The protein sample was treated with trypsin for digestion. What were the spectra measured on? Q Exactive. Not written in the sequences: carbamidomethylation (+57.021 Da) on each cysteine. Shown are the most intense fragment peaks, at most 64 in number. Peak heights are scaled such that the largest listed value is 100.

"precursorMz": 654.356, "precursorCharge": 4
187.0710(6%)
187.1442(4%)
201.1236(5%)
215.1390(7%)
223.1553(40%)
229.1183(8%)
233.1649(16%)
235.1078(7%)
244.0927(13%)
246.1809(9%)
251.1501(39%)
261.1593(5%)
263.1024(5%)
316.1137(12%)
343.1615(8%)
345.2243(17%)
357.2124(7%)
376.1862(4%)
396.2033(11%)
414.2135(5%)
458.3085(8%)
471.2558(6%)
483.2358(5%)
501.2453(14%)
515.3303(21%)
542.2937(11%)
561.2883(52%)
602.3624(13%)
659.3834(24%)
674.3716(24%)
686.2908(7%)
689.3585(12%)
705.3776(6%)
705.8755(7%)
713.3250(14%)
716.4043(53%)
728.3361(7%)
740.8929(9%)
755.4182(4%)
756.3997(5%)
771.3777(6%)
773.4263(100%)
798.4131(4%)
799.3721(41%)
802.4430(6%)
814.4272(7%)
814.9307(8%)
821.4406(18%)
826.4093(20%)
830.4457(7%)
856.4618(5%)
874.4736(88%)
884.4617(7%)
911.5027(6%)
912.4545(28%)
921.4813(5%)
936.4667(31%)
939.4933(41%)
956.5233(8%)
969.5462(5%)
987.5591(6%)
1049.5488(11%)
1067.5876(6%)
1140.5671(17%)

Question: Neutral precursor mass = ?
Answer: The m/z less the proton mass (1.00728), all multiplied by 4, is 2613.395 Da.

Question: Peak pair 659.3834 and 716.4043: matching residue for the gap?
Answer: The peaks are 57.0209 apart, matching glycine (G) with residue mass 57.0215.

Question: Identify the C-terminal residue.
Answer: Arginine, symbol R.

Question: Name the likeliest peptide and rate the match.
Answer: {"HIYSPDLLKDQVAFITGGGSGIGLR": "99%"}

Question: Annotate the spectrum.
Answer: 345.22 = y3, 458.31 = y4, 515.33 = y5, 602.36 = y6, 659.38 = y7, 716.40 = y8, 773.43 = y9, 874.47 = y10, 987.56 = y11, 251.15 = b2, 414.21 = b3, 501.25 = b4, 713.33 = b6, 826.41 = b7, 939.49 = b8, 1067.59 = b9, 705.38 = b12++, 740.89 = b13++, 814.43 = b14++, 755.42 = y9-H2O, 756.40 = y9-NH3, 856.46 = y10-H2O, 969.55 = y11-H2O, 396.20 = b3-H2O, 483.24 = b4-H2O, 223.16 = a2, 798.41 = a7, 911.50 = a8, 187.14 = internal-IT-CO, 201.12 = internal-DL-CO, 215.14 = internal-IT, 229.12 = internal-DL, 233.16 = internal-FI-CO, 244.09 = internal-DQ, 261.16 = internal-FI, 343.16 = internal-DQV, 357.21 = internal-LKD, 471.26 = internal-KDQV, 705.88 = b12++ isotope, 814.93 = b14++ isotope

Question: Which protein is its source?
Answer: Peroxisomal 2,4-dienoyl-CoA reductase [(3E)-enoyl-CoA-producing] (decr2, A0A8C4GJ35), residues 26 to 50.